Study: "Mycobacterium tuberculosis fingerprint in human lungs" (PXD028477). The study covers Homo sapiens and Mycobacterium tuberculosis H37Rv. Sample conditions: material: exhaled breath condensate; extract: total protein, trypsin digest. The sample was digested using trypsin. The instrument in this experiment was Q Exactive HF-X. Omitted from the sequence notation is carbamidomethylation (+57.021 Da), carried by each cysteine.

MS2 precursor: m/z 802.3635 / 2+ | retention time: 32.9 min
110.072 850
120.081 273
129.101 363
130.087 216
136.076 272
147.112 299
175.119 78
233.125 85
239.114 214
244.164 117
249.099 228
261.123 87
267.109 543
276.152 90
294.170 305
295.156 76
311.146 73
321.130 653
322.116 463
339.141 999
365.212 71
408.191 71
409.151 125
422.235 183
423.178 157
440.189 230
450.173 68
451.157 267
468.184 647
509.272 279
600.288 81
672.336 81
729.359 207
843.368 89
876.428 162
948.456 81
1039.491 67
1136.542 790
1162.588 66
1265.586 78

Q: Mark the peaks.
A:
- 147.112: y1 +K
- 422.235: y4 +GAF
- 509.272: y5 +S
- 672.336: y6 +Y
- 729.359: y7 +G
- 876.428: y8 +F
- 1039.491: y9 +Y
- 1136.542: y10 +P
- 1265.586: y11 +E
- 339.141: b3 +SNH
- 468.184: b4 +E
- 129.101: y1-H2O
- 130.087: y1-NH3
- 321.130: b3-H2O
- 322.116: b3-NH3
- 450.173: b4-H2O
- 451.157: b4-NH3
- 311.146: a3
- 440.189: a4
- 239.114: internal-HE-CO
- 249.099: internal-HE-H2O
- 261.123: internal-PY
- 267.109: internal-HE
- 408.191: internal-PYF
- 110.072: immonium H
- 120.081: immonium F
- 136.076: immonium Y

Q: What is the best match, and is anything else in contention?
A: SNHEPYFGYSGAFK, probability 99%